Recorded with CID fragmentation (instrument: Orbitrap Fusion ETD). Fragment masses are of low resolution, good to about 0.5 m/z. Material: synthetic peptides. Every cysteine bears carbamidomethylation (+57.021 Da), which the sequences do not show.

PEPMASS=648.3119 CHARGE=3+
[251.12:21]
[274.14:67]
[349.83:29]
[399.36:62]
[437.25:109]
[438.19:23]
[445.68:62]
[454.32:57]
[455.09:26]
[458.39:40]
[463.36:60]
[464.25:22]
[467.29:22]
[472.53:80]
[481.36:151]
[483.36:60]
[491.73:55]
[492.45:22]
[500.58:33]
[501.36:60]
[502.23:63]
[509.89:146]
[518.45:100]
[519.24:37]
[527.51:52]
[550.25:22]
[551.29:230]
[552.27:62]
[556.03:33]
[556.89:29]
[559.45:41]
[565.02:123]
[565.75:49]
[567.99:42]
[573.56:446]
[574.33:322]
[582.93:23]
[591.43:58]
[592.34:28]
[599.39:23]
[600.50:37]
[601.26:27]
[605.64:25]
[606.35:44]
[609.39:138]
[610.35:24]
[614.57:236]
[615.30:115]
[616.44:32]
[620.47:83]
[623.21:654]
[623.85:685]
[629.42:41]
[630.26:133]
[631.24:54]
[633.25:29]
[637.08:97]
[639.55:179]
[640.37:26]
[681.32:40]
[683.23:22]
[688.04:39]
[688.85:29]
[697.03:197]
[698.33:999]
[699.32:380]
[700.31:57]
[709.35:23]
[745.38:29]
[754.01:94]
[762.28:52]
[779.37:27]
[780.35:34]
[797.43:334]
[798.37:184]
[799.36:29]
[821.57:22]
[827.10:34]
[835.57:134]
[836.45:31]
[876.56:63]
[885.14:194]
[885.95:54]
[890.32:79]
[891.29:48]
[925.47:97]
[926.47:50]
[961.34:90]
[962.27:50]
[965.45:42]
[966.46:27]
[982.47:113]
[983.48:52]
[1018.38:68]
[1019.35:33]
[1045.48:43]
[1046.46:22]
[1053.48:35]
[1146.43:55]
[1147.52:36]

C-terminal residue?
It is arginine (R).

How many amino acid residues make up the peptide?
A total of 16 residues.

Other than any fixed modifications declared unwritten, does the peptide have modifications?
Negative.

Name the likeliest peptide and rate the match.
YFHNAEQAGQVFNYVR (prob. 99%)

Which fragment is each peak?
698.33 -> y5; 623.21 -> b11++; 573.56 -> b10++; 699.32 -> y5 isotope; 797.43 -> y6; 551.29 -> y4; 697.03 -> b12++; 885.14 -> b15++; 798.37 -> y6 isotope; 481.36 -> b8++; 509.89 -> b9++; 835.57 -> b14++; 565.02 -> b10-H2O++; 615.30 -> b5-H2O; 982.47 -> y8; 437.25 -> y3; 925.47 -> y7; 754.01 -> b13++; 961.34 -> b8; 890.32 -> b7; 1018.38 -> b9; 274.14 -> y2; 552.27 -> y4 isotope; 1146.43 -> b10; 491.73 -> y8++; 762.28 -> b6; 983.48 -> y8 isotope; 962.27 -> b8 isotope; 926.47 -> y7 isotope; 891.29 -> b7 isotope; 681.32 -> y5-NH3; 1147.52 -> b10 isotope; 1053.48 -> y9; 1019.35 -> b9 isotope; 616.44 -> b5-H2O isotope; 633.25 -> b5; 779.37 -> y6-H2O; 438.19 -> y3 isotope

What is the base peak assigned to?
The signal at m/z 698.33 corresponds to y5, namely the last 5 residues (FNYVR), charge 1+.